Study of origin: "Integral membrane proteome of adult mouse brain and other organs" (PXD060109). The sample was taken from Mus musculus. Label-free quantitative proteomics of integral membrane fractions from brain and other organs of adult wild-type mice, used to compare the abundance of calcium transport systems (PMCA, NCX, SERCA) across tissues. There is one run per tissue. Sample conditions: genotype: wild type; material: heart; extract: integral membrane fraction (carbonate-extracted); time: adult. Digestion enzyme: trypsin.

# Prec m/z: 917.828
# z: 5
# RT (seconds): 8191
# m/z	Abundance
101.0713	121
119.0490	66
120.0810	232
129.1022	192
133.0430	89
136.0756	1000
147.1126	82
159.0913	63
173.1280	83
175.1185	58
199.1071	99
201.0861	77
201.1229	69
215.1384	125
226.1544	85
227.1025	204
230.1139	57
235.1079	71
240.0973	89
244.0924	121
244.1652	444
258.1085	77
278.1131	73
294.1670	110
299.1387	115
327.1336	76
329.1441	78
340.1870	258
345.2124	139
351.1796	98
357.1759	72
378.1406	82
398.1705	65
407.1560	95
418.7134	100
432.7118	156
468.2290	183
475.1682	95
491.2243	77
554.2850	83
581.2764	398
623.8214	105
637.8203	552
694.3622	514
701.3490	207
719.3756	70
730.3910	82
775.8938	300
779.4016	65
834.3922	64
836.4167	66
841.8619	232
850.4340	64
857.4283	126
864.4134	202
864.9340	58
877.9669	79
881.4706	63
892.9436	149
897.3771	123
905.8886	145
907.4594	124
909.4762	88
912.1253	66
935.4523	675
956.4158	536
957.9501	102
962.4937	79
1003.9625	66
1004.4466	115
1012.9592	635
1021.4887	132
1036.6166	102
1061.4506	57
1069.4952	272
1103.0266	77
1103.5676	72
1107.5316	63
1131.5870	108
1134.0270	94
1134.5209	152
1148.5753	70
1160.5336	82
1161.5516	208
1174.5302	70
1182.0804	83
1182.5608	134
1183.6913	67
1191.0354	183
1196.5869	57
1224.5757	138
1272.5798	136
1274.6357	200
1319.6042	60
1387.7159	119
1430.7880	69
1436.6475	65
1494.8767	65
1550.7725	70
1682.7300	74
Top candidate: RHPYFYAPELLYYAEQYNEILTQC[Propionamide]C[Carbamidomethyl]AEADKESC[Carbamidomethyl]LTPK (70%) or other (30%)
Measured neutral mass: 4584.104 Da
Fragment annotation: 101.07 -> Q immonium, 120.08 -> F immonium, 129.10 -> y1-H2O, 133.04 -> C(cam) immonium, 136.08 -> Y immonium, 147.11 -> y1, 199.11 -> internal TP, 201.09 -> internal AE, 215.14 -> internal LT, 226.15 -> y2-H2O, 227.10 -> internal PE, 230.11 -> internal TQ, 235.11 -> internal YA, 240.10 -> internal EQ-H2O, 244.09 -> internal NE, 244.17 -> y2, 258.11 -> internal EQ, 278.11 -> internal YN, 294.17 -> b2, 299.14 -> internal YY-CO, 327.13 -> internal YY, 329.14 -> internal AEQ, 340.19 -> internal PEL, 345.21 -> y3, 351.18 -> b5^2, 357.18 -> internal NEI, 398.17 -> internal YYA, 407.16 -> internal YNE, 432.71 -> b6^2, 468.23 -> b7^2, 554.29 -> b4, 581.28 -> b9^2, 637.82 -> b10^2, 694.36 -> b11^2, 701.35 -> b5, 775.89 -> b12^2, 779.40 -> internal PELLYY, 834.39 -> y7, 836.42 -> a6, 841.86 -> y14^2, 857.43 -> b13^2, 864.41 -> b6, 892.94 -> b14^2, 897.38 -> y15-NH3^2, 905.89 -> y15^2, 907.46 -> a7, 935.45 -> b7, 956.42 -> y16^2, 962.49 -> y8, 1003.96 -> y17-H2O^2, 1004.45 -> y17-NH3^2, 1012.96 -> y17^2, 1021.49 -> b16^2, 1069.50 -> y18^2, 1103.03 -> b17^2, 1134.03 -> y19^2, 1134.52 -> y19^2 13C, 1148.58 -> y10, 1161.55 -> b9, 1191.04 -> y20^2, 1224.58 -> b19^2, 1272.58 -> y21^2, 1274.64 -> b10, 1387.72 -> b11, 1436.65 -> y24^2, 1550.77 -> b12, 1682.73 -> y14